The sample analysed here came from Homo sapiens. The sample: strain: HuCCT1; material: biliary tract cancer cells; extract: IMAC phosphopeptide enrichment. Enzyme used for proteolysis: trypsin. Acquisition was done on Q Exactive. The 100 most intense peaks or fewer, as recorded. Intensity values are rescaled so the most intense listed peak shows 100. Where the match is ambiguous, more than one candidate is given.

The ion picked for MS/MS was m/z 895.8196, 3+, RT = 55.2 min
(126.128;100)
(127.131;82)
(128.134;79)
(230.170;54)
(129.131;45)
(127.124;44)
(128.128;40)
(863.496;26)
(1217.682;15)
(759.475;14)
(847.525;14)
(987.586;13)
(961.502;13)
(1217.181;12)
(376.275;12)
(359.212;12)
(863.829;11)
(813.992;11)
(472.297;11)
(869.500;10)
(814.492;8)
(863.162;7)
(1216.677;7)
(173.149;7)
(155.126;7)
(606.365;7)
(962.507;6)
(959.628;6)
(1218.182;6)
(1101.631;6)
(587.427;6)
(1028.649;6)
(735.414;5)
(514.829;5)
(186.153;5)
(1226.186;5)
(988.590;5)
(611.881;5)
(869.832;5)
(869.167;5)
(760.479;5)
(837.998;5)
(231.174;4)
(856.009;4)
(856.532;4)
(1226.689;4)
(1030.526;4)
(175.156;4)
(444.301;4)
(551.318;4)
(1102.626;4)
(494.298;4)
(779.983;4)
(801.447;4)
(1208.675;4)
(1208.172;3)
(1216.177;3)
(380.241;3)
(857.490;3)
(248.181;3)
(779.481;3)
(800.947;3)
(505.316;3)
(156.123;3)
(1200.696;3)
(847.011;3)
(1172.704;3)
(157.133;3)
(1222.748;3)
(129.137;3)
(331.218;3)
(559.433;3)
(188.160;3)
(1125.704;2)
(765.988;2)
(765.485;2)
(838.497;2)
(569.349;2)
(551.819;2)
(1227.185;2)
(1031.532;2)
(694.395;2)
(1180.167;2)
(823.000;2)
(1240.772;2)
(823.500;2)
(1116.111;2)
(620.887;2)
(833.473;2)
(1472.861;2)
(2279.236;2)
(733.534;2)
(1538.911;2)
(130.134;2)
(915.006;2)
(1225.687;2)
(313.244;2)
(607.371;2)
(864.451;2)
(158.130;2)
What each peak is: 376.275 y1, 505.316 y2, 606.365 y3, 735.414 y4, 864.451 y5, 961.502 y6, 587.427 b1, 759.475 b3, 380.241 b3^2, 987.586 b5, 494.298 b5^2, 1101.631 b6, 551.318 b6^2, 1200.696 b7, 779.481 b8^2, 1030.526 y7-H3PO4, 694.395 y8-H3PO4^2, 800.947 y10-H3PO4^2, 915.006 y12-H3PO4^2, 813.992 b9-H3PO4^2, 559.433 a1, 1172.704 a7, 863.162 precursor-H3PO4^3, 230.170 tag ion, 126.128 tag reporter, 127.124 tag reporter, 127.131 tag reporter, 128.128 tag reporter, 128.134 tag reporter, 129.131 tag reporter, 129.137 tag reporter, 130.134 tag reporter, 231.174 tag ion 13C, 551.819 b6^2 13C, 607.371 y3 13C, 760.479 b3 13C, 779.983 b8^2 13C, 801.447 y10-H3PO4^2 13C, 814.492 b9-H3PO4^2 13C, 962.507 y6 13C, 988.590 b5 13C, 1031.532 y7-H3PO4 13C, 1102.626 b6 13C
Candidates, best first:
* [+229.1629]-K[+229.1629]GDIDNVK[+229.1629]S[+79.9663]PEETEK[+229.1629], high, 99%
Formula: C102[13C]16H198N23[15N]4O40P
Theoretical neutral mass: 2684.4445 Da
Error: -2.8 ppm
Bond coverage: 12 of 14
Species: Homo sapiens
Measured neutral mass: 2684.437 Da